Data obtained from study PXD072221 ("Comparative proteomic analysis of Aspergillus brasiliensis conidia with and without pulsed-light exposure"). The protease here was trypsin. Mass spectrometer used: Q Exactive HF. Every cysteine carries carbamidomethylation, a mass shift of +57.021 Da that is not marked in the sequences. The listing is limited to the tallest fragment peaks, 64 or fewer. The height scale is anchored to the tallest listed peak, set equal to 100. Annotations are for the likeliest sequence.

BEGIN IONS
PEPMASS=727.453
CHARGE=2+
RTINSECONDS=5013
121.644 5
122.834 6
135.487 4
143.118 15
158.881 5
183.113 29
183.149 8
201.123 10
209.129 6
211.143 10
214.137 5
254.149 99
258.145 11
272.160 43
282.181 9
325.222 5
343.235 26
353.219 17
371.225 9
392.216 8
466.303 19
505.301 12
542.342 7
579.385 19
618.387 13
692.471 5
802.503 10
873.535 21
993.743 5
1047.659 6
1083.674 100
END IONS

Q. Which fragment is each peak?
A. 392.216 = y4, 505.301 = y5, 618.387 = y6, 802.503 = y8, 873.535 = y9, 1083.674 = y11, 542.342 = y11^2+, 201.123 = b2, 272.160 = b3, 371.225 = b4, 183.113 = b2-H2O, 254.149 = b3-H2O, 353.219 = b4-H2O, 343.235 = a4, 183.149 = internal-PL-CO, 211.143 = internal-PL, 258.145 = internal-SAV, 282.181 = internal-PLA, 466.303 = internal-PLAAI, 579.385 = internal-PLAAIL

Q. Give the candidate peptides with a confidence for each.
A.
1) LSAVPLAAILLSTGK | 0.99

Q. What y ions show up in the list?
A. y4, y5, y6, y8, y9 and y11.

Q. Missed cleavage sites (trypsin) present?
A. It has none.

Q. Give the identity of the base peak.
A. m/z 1083.674 is due to y11, that is, the last 11 residues (PLAAILLSTGK), charge 1+.